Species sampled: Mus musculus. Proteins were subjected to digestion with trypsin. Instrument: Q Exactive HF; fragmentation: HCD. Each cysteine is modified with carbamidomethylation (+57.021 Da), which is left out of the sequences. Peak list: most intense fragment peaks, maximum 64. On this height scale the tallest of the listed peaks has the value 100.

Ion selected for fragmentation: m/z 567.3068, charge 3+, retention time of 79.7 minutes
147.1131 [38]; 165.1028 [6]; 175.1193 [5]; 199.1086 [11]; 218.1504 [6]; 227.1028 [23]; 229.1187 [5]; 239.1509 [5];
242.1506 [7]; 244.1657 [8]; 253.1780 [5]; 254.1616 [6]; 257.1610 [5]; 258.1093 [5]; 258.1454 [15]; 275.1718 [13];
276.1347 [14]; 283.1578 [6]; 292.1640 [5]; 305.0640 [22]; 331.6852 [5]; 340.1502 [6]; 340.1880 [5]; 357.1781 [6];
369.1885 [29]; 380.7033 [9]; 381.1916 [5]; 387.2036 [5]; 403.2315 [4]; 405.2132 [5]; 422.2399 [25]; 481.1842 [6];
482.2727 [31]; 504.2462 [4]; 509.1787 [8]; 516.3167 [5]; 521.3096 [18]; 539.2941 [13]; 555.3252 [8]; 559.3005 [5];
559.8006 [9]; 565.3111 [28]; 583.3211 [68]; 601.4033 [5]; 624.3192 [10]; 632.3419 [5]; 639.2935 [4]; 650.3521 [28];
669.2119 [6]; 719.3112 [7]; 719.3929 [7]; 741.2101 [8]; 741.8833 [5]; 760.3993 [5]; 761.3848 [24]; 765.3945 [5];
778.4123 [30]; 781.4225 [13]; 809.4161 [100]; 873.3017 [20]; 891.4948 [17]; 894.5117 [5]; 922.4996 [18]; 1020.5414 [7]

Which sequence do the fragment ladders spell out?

The uncharged mass of the precursor at m/z 567.3068 (3+) is 1698.899 Da.

y series, read from the C-terminus, starting from water plus a proton (19.018):
y1 147.1131: +128.0953 = K
y2 275.1718: +128.0587 = Q
y3 422.2399: +147.0681 = F
y4 521.3096: +99.0697 = V
y5 650.3521: +129.0425 = E
y6 778.4123: +128.0602 = Q
y7 891.4948: +113.0825 = L/I
y8 1020.5414: +129.0466 = E
Whole peptide (MH+) minus the last y ion: 679.36 = an unresolved gap

From a start of one proton (1.007), the b ions read from the N-terminal end:
b2 254.1616: +253.1543 = a gap, perhaps P + R
b3 369.1885: +115.0269 = D
b4 482.2727: +113.0842 = L/I
b5 583.3211: +101.0484 = T
b7 809.4161: +226.0950 = a gap, perhaps E + P
b8 922.4996: +113.0835 = L/I

Between the cleavages of b 583.3211 and y 1020.5414, by the precursor mass: 97.05 = P

Result: (253.1543 Da)DLTPELQEVFQK, incomplete where a mass is shown. L stands for leucine or isoleucine, which have the same mass.

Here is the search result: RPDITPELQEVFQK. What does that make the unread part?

The gap of 253.1543 is RP, calculated 253.154.
Total: 1698.894 Da calculated, 1698.899 Da from the precursor.

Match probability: 0.99
Identified fragments: b7 = 809.4161, b5 = 583.3211, y1 = 147.1131, b4 = 482.2727, y6 = 778.4123, b3 = 369.1885, b5-H2O = 565.3111, y5 = 650.3521, y3 = 422.2399, y6-NH3 = 761.3848, internal-PE = 227.1028, y4 = 521.3096, b8 = 922.4996, y7 = 891.4948, y2-NH3 = 258.1454, internal-FQ = 276.1347, a7 = 781.4225, y2 = 275.1718, internal-TP = 199.1086, y6-H2O++ = 380.7033, a5 = 555.3252, internal-LQ = 242.1506, y8 = 1020.5414, internal-QEV = 357.1781, b2 = 254.1616, b5-H2O++ = 283.1578, internal-PEL = 340.1880, internal-QE = 258.1093, b5++ = 292.1640, a8 = 894.5117, y6-H2O = 760.3993, b7++ = 405.2132, b6-H2O++ = 331.6852, y9++ = 559.3005, y5-H2O = 632.3419, y2-H2O = 257.1610, y6-NH3++ = 381.1916, internal-DI = 229.1187, internal-QEVF = 504.2462